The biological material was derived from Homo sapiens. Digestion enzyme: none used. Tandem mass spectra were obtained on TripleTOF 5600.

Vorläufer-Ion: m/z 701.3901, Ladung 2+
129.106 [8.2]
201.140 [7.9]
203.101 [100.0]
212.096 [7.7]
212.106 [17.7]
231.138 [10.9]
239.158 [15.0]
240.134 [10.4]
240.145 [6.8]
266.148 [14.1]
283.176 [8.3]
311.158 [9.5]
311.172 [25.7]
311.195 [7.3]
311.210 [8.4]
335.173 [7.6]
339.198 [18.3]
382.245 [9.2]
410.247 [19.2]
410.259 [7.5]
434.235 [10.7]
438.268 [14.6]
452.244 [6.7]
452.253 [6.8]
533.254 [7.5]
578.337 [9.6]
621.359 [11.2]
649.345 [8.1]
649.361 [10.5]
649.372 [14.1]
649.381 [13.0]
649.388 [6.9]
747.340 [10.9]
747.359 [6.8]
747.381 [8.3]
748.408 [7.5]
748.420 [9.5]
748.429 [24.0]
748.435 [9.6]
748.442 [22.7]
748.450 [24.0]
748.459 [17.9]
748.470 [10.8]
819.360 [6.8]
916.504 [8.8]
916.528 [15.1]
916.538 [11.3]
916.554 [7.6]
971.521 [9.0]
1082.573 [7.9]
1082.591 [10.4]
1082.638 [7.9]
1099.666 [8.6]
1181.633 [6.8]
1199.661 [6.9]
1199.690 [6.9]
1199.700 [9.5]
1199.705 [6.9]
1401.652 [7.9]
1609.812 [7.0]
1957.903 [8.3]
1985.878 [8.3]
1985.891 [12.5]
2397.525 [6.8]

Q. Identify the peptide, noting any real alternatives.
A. VPNVPAAVPAPSVPS
Match confidence: confident

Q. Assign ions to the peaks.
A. 203.101 y2, 311.172 b3, 410.247 b4, 916.528 b10, 649.372 b7, 240.134 int(PAA), 1082.591 b12-H2O, 748.435 b8, 578.337 b6, 382.245 a4, 283.176 a3, 1199.690 b13, 452.253 int(PAPSV)

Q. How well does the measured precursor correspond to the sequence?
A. The theoretical value, m/z 701.3905, yields a relative error of -0.5 ppm.